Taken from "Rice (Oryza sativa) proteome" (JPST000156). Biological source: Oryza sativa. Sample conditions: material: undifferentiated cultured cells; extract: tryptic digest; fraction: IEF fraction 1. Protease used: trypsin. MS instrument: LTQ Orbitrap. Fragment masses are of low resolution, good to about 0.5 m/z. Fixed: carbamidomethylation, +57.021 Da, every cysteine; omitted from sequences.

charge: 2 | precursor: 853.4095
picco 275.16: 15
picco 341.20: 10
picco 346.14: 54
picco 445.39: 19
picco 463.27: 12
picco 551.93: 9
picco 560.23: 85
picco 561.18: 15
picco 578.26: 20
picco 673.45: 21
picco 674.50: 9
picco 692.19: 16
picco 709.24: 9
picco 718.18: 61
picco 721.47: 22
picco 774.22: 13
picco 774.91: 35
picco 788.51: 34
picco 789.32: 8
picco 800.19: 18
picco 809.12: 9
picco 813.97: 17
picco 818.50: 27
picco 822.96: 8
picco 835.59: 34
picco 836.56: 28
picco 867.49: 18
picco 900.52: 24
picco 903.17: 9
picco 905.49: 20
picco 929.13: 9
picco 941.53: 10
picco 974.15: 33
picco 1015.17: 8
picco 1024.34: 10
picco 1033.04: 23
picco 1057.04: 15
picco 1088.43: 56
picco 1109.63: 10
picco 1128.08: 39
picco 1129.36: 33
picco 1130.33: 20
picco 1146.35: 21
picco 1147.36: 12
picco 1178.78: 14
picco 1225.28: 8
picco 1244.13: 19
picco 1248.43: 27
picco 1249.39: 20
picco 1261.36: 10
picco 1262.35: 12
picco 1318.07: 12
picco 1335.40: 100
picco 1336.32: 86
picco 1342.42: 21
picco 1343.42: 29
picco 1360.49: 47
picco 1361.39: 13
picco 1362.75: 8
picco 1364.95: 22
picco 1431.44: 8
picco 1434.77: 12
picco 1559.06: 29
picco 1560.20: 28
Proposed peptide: ASLVSCNWDIDVAQK
Confidence in the match: 0.99
Not ruled out: none in contention
Chemical formula: C73H116N20O25S
Calculated mass: 1704.8141 Da
Precursor mass error: -5.7 ppm
Intensity explained: 59%
Bond coverage: 12 of 14
Order not shown by the fragments: A1-S2, Q14-K15
Assigned peaks:
picco 275.16: 15 "y2"
picco 341.20: 10 "?"
picco 346.14: 54 "y3"
picco 445.39: 19 "y4"
picco 463.27: 12 "?"
picco 551.93: 9 "?"
picco 560.23: 85 "y5"
picco 561.18: 15 "y5 13C"
picco 578.26: 20 "?"
picco 673.45: 21 "y6"
picco 674.50: 9 "y6 13C"
picco 692.19: 16 "?"
picco 709.24: 9 "?"
picco 718.18: 61 "y12²⁺"
picco 721.47: 22 "?"
picco 774.22: 13 "y13²⁺"
picco 774.91: 35 "?"
picco 788.51: 34 "y7"
picco 789.32: 8 "y7 13C"
picco 800.19: 18 "?"
picco 809.12: 9 "?"
picco 813.97: 17 "?"
picco 818.50: 27 "?"
picco 822.96: 8 "?"
picco 835.59: 34 "?"
picco 836.56: 28 "?"
picco 867.49: 18 "?"
picco 900.52: 24 "?"
picco 903.17: 9 "?"
picco 905.49: 20 "?"
picco 929.13: 9 "?"
picco 941.53: 10 "?"
picco 974.15: 33 "y8"
picco 1015.17: 8 "b9-H2O"
picco 1024.34: 10 "?"
picco 1033.04: 23 "?"
picco 1057.04: 15 "?"
picco 1088.43: 56 "y9"
picco 1109.63: 10 "?"
picco 1128.08: 39 "?"
picco 1129.36: 33 "b10-NH3"
picco 1130.33: 20 "b10-NH3 13C"
picco 1146.35: 21 "b10"
picco 1147.36: 12 "b10 13C"
picco 1178.78: 14 "?"
picco 1225.28: 8 "?"
picco 1244.13: 19 "?"
picco 1248.43: 27 "y10"
picco 1249.39: 20 "y10 13C"
picco 1261.36: 10 "b11"
picco 1262.35: 12 "?"
picco 1318.07: 12 "?"
picco 1335.40: 100 "y11"
picco 1336.32: 86 "y11 13C"
picco 1342.42: 21 "b12-H2O"
picco 1343.42: 29 "b12-NH3"
picco 1360.49: 47 "b12"
picco 1361.39: 13 "b12 13C"
picco 1362.75: 8 "?"
picco 1364.95: 22 "?"
picco 1431.44: 8 "b13"
picco 1434.77: 12 "y12"
picco 1559.06: 29 "?"
picco 1560.20: 28 "?"